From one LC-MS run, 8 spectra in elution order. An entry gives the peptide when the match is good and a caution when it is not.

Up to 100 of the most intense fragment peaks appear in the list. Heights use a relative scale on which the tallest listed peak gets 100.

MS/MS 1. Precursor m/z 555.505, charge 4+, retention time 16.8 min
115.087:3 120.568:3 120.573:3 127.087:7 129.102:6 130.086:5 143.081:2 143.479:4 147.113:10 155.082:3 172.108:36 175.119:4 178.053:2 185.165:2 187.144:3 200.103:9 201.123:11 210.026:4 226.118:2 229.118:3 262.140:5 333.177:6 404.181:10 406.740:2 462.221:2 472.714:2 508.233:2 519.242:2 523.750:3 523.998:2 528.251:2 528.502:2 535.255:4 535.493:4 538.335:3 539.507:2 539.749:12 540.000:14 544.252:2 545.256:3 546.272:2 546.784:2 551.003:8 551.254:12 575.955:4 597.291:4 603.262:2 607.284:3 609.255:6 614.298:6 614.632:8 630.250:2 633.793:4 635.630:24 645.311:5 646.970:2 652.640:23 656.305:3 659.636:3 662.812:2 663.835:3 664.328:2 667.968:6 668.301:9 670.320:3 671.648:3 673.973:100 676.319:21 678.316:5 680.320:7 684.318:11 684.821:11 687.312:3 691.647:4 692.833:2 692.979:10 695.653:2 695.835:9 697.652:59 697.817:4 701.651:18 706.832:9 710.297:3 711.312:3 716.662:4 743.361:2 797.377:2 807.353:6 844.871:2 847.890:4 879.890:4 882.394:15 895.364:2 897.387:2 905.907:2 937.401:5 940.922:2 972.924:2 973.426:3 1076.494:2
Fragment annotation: {"129.102": "y1-H2O", "130.086": "y1-NH3", "147.113": "y1", "172.108": "a2", "200.103": "b2", "262.140": "y2", "333.177": "y3", "404.181": "y7++", "462.221": "y4", "539.507": "p-CH4SO++++", "545.256": "y15+++", "551.003": "p-H2O++++", "551.254": "p-NH3++++", "597.291": "y16+++", "609.255": "y5", "635.630": "y17+++", "645.311": "y12++", "656.305": "b12++", "663.835": "y13-CH4SO++", "673.973": "y18+++", "695.835": "y13++", "697.652": "y19+++", "697.817": "b13-H2O++", "706.832": "b13++", "710.297": "y6", "743.361": "y7-CH4SO", "807.353": "y7", "1076.494": "y10"}
Rank 1: (cam)-AADDRNETGRPATPTM(ox)EADK [weak, 60%]; something unlisted [weak, 40%]

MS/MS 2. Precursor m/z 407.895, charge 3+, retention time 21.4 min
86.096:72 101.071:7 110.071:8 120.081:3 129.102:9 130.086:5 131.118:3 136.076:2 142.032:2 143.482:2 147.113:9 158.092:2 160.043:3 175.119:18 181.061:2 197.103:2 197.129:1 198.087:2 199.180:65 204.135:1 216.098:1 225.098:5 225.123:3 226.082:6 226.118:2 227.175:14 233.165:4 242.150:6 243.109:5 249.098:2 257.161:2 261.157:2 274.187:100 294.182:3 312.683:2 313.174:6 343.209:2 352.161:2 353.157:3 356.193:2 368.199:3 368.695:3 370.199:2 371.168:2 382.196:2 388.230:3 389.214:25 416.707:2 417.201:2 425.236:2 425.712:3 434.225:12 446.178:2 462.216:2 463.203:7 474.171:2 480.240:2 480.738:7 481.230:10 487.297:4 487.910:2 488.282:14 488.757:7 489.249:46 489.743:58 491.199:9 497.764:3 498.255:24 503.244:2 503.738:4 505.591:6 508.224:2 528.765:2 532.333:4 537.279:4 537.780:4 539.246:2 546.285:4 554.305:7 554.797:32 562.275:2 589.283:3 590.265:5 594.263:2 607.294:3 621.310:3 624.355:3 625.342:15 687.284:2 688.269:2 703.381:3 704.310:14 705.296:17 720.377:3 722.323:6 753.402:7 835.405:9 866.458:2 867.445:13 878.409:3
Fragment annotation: {"86.096": "immonium L/I", "101.071": "immonium Q", "110.071": "immonium H", "158.092": "y1-NH3", "175.119": "y1", "199.180": "a2", "227.175": "b2", "242.150": "int(LQ)", "243.109": "int(QN)", "257.161": "y2-NH3", "274.187": "y2", "313.174": "y5++", "352.161": "int(HVN(deam))", "356.193": "int(LQN)", "368.695": "y6-NH3++", "370.199": "y9+++", "371.168": "int(QNQ)", "389.214": "y3", "425.712": "y7-NH3++", "434.225": "y7++", "488.282": "y4", "489.743": "y8-NH3++", "498.255": "y8++", "508.224": "int(QNQH)", "546.285": "y9-NH3++", "554.797": "y9++", "625.342": "y5", "753.402": "y6", "867.445": "y7"}
Rank 1: LLQNQHVN(deam)VR [very strong, 99%]
Formula: C52H88N18O16 | Explained intensity: 63% | Bonds covered: 9 of 9 | Taxon: Caenorhabditis elegans

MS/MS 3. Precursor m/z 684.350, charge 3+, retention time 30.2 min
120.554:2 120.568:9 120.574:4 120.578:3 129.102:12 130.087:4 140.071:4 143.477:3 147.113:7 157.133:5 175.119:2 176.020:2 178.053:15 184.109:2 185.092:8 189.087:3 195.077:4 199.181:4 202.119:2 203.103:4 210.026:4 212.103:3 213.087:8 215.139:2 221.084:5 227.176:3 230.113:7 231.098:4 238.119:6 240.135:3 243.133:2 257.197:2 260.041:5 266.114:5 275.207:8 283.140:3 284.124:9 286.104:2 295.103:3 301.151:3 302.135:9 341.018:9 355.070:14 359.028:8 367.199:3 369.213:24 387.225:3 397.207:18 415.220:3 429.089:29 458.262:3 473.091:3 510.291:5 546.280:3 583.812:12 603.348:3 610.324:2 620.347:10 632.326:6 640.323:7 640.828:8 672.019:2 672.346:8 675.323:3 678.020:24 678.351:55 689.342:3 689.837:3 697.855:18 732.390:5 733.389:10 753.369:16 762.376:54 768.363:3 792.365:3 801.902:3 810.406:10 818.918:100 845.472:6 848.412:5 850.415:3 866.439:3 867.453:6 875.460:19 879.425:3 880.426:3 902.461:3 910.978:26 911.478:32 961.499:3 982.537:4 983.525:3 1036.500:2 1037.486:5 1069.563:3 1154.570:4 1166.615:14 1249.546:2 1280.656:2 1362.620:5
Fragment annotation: {"129.102": "y1-H2O", "130.087": "y1-NH3", "147.113": "y1", "184.109": "int(NP-CO)", "185.092": "int(PS)", "199.181": "int(II-CO)", "203.103": "a2", "212.103": "int(NP)", "213.087": "b2-H2O", "215.139": "int(IE-CO)", "227.176": "int(II)", "231.098": "b2", "243.133": "int(IE)", "257.197": "y2-H2O", "275.207": "y2", "284.124": "b3-H2O", "302.135": "b3", "387.225": "y3-NH3", "397.207": "b4-H2O", "415.220": "b4", "458.262": "y4-NH3", "510.291": "b5-H2O", "583.812": "y10++", "603.348": "y5", "632.326": "y11-NH3++", "640.323": "b6-NH3", "640.828": "y11++", "678.351": "p-H2O+++", "689.342": "y12-NH3++", "689.837": "y12-NH3++ 13C", "697.855": "y12++", "732.390": "y6", "762.376": "y13++", "810.406": "y14-NH3++", "818.918": "y14++", "845.472": "y7", "875.460": "y15++", "902.461": "y16-NH3++", "910.978": "y16++", "911.478": "y16++ 13C", "961.499": "y17++", "982.537": "y8", "1069.563": "y9", "1166.615": "y10", "1280.656": "y11"}
Rank 1: Q(deam)TAIIENNPSHLEQAEKK [strong, 95%]
Formula: C87H143N25O32 | Explained intensity: 62% | Bonds covered: 15 of 17 | Taxon: Caenorhabditis elegans

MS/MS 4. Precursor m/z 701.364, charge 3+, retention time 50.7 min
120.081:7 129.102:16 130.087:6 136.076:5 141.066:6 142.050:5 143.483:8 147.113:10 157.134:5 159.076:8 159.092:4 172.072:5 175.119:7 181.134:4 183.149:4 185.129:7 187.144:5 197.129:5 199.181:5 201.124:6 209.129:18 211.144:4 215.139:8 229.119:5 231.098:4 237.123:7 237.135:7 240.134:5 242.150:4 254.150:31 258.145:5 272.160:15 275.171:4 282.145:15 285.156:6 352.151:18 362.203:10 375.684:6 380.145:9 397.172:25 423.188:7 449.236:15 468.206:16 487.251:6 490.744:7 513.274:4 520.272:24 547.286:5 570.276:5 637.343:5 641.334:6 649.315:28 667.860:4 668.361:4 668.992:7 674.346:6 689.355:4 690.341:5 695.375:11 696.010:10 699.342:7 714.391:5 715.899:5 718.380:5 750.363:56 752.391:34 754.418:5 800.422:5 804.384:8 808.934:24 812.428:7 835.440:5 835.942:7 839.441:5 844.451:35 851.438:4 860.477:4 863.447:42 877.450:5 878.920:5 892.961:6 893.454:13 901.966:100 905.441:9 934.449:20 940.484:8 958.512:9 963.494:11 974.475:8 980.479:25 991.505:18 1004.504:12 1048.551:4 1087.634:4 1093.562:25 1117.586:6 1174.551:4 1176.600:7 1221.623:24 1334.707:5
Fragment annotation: {"129.102": "y1-H2O", "130.087": "y1-NH3", "147.113": "y1", "157.134": "int(AL-CO)", "159.076": "a1", "185.129": "int(AL)", "187.144": "int(LT-CO)", "197.129": "int(LT-H2O)", "201.124": "int(LD-CO)", "215.139": "int(LT)", "229.119": "int(LD)", "231.098": "int(TE)", "242.150": "int(LQ)", "258.145": "y2-NH3", "272.160": "a2", "275.171": "y2", "282.145": "b2-H2O", "362.203": "y3", "375.684": "y7++", "397.172": "b3-H2O", "449.236": "y4", "468.206": "b4-H2O", "487.251": "y9-H2O++", "490.744": "b8-H2O++", "513.274": "int(LNRE)", "520.272": "y5", "547.286": "b9-H2O++", "649.315": "y6", "667.860": "b11-H2O++", "668.361": "b11-H2O++ 13C", "695.375": "y12++", "718.380": "b12-H2O++", "750.363": "y7", "752.391": "y13++", "800.422": "y14-NH3++", "808.934": "y14++", "835.440": "y15-H2O++", "835.942": "y15-NH3++", "844.451": "y15++", "851.438": "b7-H2O", "863.447": "y8", "892.961": "y16-H2O++", "893.454": "y16-NH3++", "901.966": "y16++", "958.512": "y17++", "974.475": "y9-NH3", "980.479": "b8-H2O", "991.505": "y9", "1093.562": "b9-H2O", "1221.623": "b10-H2O", "1334.707": "b11-H2O"}
Rank 1: E(cam)LDALNRELQLTEASSQK [strong, 85%]; something unlisted [very weak, 15%]
Formula: C87H148N26O34 | Explained intensity: 68% | Bonds covered: 15 of 17 | Taxon: Caenorhabditis elegans

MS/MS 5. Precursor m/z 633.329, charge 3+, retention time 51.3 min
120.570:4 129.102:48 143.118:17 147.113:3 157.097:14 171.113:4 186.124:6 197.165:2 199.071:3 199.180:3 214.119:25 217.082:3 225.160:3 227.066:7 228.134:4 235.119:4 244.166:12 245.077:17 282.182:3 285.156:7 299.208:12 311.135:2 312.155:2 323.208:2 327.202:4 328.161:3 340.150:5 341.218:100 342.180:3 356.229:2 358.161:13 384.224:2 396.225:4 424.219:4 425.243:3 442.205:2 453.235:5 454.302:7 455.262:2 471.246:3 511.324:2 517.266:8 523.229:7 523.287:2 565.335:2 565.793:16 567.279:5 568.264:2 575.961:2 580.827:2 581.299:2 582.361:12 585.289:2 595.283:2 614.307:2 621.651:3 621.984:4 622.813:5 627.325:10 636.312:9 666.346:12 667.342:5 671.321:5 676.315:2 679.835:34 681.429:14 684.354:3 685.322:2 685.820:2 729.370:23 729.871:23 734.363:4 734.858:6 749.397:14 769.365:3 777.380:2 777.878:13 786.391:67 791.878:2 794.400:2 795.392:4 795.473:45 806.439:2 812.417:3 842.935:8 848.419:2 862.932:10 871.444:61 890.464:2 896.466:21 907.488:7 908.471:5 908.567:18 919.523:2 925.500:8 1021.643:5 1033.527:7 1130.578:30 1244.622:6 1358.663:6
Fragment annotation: {"129.102": "a2", "143.118": "int(GL-CO)", "157.097": "b2", "171.113": "int(GL)", "186.124": "a3", "214.119": "b3", "228.134": "int(LN)", "235.119": "int(PH)", "285.156": "int(GLN)", "299.208": "a4", "327.202": "b4", "328.161": "int(NVN)", "384.224": "int(VGLN)", "424.219": "b5-NH3", "442.205": "int(NVNN)", "517.266": "y8++", "523.229": "y4", "523.287": "b6-NH3", "565.793": "y9++", "581.299": "y15+++", "622.813": "y10++", "627.325": "p-H2O+++", "636.312": "y5", "671.321": "y11-NH3++", "679.835": "y11++", "729.370": "y12++", "729.871": "y12++ 13C", "749.397": "y6", "777.878": "y13-NH3++", "786.391": "y13++", "842.935": "y14++", "848.419": "b9-NH3", "862.932": "y15-NH3++", "871.444": "y15++", "896.466": "y7", "1033.527": "y8", "1130.578": "y9", "1244.622": "y10", "1358.663": "y11"}
Rank 1: GVGLNVNNPHFLIM(diox)QGR [strong, 90%]
Formula: C82H132N26O24S | Explained intensity: 57% | Bonds covered: 12 of 16 | Taxon: Caenorhabditis elegans

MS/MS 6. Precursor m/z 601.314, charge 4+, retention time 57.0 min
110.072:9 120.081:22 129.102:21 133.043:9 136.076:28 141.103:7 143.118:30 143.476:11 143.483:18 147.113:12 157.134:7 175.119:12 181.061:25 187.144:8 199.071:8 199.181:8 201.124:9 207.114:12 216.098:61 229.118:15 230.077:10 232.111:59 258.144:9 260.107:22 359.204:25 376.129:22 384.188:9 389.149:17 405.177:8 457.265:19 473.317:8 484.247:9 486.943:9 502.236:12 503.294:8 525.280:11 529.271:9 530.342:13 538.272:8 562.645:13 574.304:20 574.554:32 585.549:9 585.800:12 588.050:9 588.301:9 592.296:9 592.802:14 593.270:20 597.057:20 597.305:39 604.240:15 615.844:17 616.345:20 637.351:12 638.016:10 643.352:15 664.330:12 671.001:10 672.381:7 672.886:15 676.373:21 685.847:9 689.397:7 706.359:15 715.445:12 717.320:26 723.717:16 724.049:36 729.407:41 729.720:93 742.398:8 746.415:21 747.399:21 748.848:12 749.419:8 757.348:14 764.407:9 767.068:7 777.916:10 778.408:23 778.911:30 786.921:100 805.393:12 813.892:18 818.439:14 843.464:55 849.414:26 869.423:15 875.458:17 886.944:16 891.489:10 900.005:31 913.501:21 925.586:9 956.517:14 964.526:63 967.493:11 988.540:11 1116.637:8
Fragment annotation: {"129.102": "y1-H2O", "133.043": "immonium C(cam)", "147.113": "y1", "199.071": "b2-NH3", "216.098": "b2", "376.129": "b3", "389.149": "int(C(cam)VE)", "473.317": "y4", "502.236": "int(C(cam)VEL)", "562.645": "y14+++", "597.057": "p-NH3++++", "597.305": "p-NH3++++ 13C", "604.240": "b5", "615.844": "y10++", "616.345": "y10++ 13C", "643.352": "y16+++", "672.381": "y11++", "676.373": "y17+++", "717.320": "b6", "729.407": "y12++", "729.720": "y18+++", "746.415": "y6", "777.916": "y13-H2O++", "778.408": "y13-NH3++", "778.911": "y13-NH3++ 13C", "786.921": "y13++", "843.464": "y14++", "875.458": "y7", "891.489": "y15-NH3++", "900.005": "y15++", "964.526": "y16++", "988.540": "y8", "1116.637": "y9"}
Rank 1: SQC(cam)VELIDNINKIESE(cam)GLRK [weak, 40%]; SQC(cam)VELIDNINKIE(cam)SEGLRK [very weak, 15%]; something unlisted [weak, 45%]

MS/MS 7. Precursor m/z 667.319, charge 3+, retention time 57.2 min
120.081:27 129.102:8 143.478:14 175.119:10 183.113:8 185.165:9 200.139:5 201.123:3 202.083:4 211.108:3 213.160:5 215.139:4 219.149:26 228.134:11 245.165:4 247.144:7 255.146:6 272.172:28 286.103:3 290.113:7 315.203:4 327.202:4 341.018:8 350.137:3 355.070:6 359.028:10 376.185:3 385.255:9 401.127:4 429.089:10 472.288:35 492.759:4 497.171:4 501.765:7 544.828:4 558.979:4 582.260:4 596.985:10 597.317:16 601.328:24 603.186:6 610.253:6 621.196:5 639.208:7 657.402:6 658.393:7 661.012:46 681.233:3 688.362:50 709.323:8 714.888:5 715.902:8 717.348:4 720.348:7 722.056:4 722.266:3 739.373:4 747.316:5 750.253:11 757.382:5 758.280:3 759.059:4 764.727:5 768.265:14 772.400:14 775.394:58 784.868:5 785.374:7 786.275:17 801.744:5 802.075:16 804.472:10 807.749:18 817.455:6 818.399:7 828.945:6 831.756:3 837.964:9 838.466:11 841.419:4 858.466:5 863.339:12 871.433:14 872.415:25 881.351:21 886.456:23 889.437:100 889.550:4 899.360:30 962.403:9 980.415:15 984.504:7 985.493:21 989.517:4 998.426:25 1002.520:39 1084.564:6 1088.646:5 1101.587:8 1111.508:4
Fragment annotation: {"120.081": "immonium F", "175.119": "y1", "183.113": "int(SL-H2O)", "185.165": "int(IV-CO)", "201.123": "int(SL)", "202.083": "int(NS)", "213.160": "int(IV)", "228.134": "y4-NH3++", "255.146": "y2-NH3", "272.172": "y2", "290.113": "b2", "327.202": "int(VLN)", "350.137": "int(SDF)", "376.185": "int(DFI)", "385.255": "y3", "472.288": "y4", "492.759": "y9-H2O++", "497.171": "int(M(ox)SDF)", "501.765": "y9++", "601.328": "y5", "621.196": "b5-H2O", "639.208": "b5", "688.362": "y6", "757.382": "y7-H2O", "758.280": "a6", "768.265": "b6-H2O", "775.394": "y7", "786.275": "b6", "871.433": "y8-H2O", "872.415": "y8-NH3", "881.351": "b7-H2O", "889.437": "y8", "899.360": "b7", "980.415": "b8-H2O", "984.504": "y9-H2O", "985.493": "y9-NH3", "998.426": "b8", "1002.520": "y9", "1084.564": "y10-NH3", "1101.587": "y10", "1111.508": "b9"}
Rank 1: SW(ox)M(ox)SDFIVLNSSESLPR [moderate, 75%]; something unlisted [very weak, 25%]

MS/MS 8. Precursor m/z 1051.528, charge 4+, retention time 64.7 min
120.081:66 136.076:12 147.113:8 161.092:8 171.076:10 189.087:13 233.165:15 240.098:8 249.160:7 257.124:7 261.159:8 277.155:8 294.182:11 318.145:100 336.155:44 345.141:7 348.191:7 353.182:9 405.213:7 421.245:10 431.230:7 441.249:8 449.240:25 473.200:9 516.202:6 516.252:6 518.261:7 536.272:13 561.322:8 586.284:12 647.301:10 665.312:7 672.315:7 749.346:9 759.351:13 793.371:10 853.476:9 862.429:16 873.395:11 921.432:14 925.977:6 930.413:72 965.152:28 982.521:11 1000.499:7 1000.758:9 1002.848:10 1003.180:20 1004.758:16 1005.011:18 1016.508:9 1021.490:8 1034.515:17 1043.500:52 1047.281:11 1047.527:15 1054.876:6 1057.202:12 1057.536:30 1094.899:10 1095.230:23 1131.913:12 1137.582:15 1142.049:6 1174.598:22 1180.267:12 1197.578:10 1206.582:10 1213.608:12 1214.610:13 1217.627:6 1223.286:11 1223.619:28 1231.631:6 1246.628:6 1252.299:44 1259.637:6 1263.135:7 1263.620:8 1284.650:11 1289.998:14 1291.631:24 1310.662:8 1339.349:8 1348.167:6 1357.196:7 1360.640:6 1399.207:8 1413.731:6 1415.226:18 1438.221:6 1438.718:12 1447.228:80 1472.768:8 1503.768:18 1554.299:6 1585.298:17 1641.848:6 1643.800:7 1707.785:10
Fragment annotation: no ion series assigned
Rank 1: no reliable match

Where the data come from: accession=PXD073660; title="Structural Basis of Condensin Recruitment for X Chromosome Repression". Sample source (organism): Caenorhabditis elegans. Recombinant proteins cross-linked with 0.5 mM BS3, cross-linked bands excised from SDS-PAGE, in-gel trypsin digest; Vanquish Neo with 50 cm µPAC Neo column, 60 min gradient; Orbitrap Ascend DDA, stepped HCD. enzyme=trypsin. MS/MS acquired on Orbitrap Ascend.